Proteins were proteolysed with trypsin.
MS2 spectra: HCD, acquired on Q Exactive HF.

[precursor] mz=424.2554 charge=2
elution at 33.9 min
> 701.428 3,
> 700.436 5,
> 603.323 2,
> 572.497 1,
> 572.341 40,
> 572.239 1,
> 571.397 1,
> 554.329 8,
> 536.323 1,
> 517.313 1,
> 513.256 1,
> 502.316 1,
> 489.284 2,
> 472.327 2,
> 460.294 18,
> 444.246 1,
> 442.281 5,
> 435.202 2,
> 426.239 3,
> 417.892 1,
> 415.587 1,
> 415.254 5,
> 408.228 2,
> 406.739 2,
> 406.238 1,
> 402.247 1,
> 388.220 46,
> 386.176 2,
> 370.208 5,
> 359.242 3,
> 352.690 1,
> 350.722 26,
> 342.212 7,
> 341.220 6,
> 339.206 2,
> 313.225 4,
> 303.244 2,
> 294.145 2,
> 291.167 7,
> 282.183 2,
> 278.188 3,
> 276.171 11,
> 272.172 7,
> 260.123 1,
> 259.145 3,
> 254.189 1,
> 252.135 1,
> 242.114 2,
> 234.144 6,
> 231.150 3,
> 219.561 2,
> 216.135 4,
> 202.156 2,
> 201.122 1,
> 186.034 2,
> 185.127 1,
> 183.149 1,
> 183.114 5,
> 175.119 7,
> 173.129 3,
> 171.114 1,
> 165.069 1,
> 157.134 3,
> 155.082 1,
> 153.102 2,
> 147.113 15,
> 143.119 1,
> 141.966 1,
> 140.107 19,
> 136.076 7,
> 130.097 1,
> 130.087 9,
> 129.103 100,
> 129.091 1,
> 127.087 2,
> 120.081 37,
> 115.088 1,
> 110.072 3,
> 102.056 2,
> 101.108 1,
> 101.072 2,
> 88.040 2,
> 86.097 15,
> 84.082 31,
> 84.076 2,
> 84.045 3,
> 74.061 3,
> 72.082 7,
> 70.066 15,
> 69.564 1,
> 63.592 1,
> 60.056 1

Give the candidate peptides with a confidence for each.
1. FKK(+56.03)PGSK	0.90

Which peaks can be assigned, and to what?
147.113 y_1, 234.144 y_2, 291.167 y_3, 388.220 y_4, 572.341 y_5, 700.436 y_6, 350.722 y_6^2+, 276.171 b_2, 460.294 b_3, 129.103 y_1-18, 130.087 y_1-17, 216.135 y_2-18, 370.208 y_4-18, 554.329 y_5-18, 342.212 y_6-17^2+, 259.145 b_2-17, 442.281 b_3-18, 415.254 precursor-18^2+, 127.087 PG-28 internal, 155.082 PG internal, 242.114 PGS internal, 254.189 K(+56.03)P-28 internal, 282.183 K(+56.03)P internal, 313.225 KK(+56.03) internal, 339.206 K(+56.03)PG internal, 426.239 K(+56.03)PGS internal, 70.066 P immonium, 84.082 K-17 immonium, 101.108 K immonium, 120.081 F immonium

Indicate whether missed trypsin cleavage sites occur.
1, namely after K2.

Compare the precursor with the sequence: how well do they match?
That is an error of -0.1 ppm, since the calculated m/z is 424.2554.

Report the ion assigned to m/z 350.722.
m/z 350.722: y_6^2+, the last 6 residues (KKPGSK), charge 2+.

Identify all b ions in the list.
b2 and b3.